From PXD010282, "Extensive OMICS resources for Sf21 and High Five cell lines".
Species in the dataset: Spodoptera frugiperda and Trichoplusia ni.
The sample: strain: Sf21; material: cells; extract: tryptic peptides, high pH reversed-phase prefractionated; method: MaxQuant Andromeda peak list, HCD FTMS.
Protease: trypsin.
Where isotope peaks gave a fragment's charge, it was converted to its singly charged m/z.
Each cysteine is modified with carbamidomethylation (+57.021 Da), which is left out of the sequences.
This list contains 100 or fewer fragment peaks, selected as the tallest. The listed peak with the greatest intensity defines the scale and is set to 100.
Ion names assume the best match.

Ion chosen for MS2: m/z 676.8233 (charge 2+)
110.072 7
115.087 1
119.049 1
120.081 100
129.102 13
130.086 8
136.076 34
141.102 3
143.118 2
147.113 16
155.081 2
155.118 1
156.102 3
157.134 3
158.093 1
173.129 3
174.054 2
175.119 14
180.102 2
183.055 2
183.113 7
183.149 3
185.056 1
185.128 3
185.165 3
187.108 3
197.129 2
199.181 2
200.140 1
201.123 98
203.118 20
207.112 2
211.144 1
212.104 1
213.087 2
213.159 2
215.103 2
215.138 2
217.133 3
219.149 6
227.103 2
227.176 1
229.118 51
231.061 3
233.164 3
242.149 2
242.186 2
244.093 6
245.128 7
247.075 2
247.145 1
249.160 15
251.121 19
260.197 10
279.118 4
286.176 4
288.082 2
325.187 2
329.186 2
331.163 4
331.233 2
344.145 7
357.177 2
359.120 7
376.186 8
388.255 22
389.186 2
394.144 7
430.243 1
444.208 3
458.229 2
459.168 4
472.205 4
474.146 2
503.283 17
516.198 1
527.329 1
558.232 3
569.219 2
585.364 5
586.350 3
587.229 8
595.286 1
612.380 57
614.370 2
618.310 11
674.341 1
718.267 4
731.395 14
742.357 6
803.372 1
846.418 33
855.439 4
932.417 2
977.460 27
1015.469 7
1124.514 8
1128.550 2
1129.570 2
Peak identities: 147.113 = y1 +K, 260.197 = y2 +L, 331.233 = y3 +A, 388.255 = y4 +G, 503.283 = y5 +D, 618.310 = y6 +D, 731.395 = y7 +L, 846.418 = y8 +D, 977.460 = y9 +M, 229.118 = b2 +DL, 376.186 = b3 +F, 129.102 = y1-H2O, 130.086 = y1-NH3, 242.186 = y2-H2O, 201.123 = a2, 157.134 = AL-CO internal, 185.128 = AL internal, 231.061 = DD internal, 242.149 = GAL internal, 244.093 = DGA internal, 247.075 = MD internal, 251.121 = FM-CO internal, 279.118 = FM internal, 288.082 = DDG internal, 344.145 = DLD internal, 357.177 = DGAL internal, 359.120 = DDGA internal, 394.144 = FMD internal, 120.081 = imm. F
Ranked matches:
#1 DLFMDLDDGALK, probability 99%
Molecular formula: C59H93N13O21S
Monoisotopic mass: 1351.6330 Da
Measured neutral mass: 1351.632 Da
Stretches of unproven order: D1-L2